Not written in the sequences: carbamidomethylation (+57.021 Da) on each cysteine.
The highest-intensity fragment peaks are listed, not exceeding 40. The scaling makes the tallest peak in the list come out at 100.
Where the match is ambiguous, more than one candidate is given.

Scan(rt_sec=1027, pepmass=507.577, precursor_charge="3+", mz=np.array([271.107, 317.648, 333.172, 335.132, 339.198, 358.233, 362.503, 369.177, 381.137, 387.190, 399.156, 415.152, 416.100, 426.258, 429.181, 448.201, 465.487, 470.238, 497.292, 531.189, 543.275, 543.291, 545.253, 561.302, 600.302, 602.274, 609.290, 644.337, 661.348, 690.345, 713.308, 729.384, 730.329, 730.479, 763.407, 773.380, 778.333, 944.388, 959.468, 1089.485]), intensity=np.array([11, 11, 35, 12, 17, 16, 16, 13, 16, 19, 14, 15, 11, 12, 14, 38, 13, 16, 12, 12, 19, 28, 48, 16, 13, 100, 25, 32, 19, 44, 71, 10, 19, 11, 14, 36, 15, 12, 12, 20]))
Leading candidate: FGVKEETQGPDGEK
Est. probability: 99%
Other possibilities: n/a
Mods: none; Elemental formula: C65H101N17O25; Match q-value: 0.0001; Neutral mass: 1519.709 Da
Fragment assignments: 602.274: y6 | 713.308: y7-NH3 | 545.253: y5 | 690.345: b6 | 448.201: y4 | 773.380: b7-H2O | 333.172: y3 | 543.291: b5-H2O | 609.290: y11^2 | 1089.485: y10 | 387.190: b7-H2O^2 | 730.329: y7 | 561.302: b5

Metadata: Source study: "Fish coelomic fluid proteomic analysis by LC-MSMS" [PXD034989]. Digested with trypsin. Instrument | timsTOF Pro.